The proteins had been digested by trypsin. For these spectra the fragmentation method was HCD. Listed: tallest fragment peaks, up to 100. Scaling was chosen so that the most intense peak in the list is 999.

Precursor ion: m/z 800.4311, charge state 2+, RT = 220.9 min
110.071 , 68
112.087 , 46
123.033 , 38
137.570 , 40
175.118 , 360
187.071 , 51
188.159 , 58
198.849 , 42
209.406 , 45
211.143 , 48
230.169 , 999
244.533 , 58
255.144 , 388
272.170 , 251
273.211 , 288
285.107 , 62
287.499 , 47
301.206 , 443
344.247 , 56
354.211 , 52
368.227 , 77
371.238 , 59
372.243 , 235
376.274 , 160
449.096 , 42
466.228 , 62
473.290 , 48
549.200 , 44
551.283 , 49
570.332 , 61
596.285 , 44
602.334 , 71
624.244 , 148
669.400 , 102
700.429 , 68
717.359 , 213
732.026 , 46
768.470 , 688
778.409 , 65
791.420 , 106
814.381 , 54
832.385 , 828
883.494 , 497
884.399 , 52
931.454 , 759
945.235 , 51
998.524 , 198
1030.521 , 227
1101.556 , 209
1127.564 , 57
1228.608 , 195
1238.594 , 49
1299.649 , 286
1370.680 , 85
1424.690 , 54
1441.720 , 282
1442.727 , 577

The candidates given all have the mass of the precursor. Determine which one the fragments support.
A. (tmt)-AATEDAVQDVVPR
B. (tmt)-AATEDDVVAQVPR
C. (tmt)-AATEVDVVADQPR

B, (tmt)-AATEDDVVAQVPR. Matching b and y ions: 13 for A, 20 for B and 10 for C.

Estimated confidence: 99%
Labelled peaks: R-NH3 immonium (112.087), y(1) (175.118), cleaved tag (230.169), y(2)-NH3 (255.144), y(2) (272.170), a(1) (273.211), b(1) (301.206), a(2) (344.247), y(3)-NH3 (354.211), y(3) (371.238), b(2) (372.243), b(3) (473.290), y(5) (570.332), b(4) (602.334), y(6) (669.400), b(5) (717.359), y(7) (768.470), p-H2O++ (791.420), b(6)-H2O (814.381), b(6) (832.385), y(8) (883.494), b(7) (931.454), y(9) (998.524), b(8) (1030.521), b(9) (1101.556), y(10) (1127.564), y(11) (1228.608), y(12) (1299.649)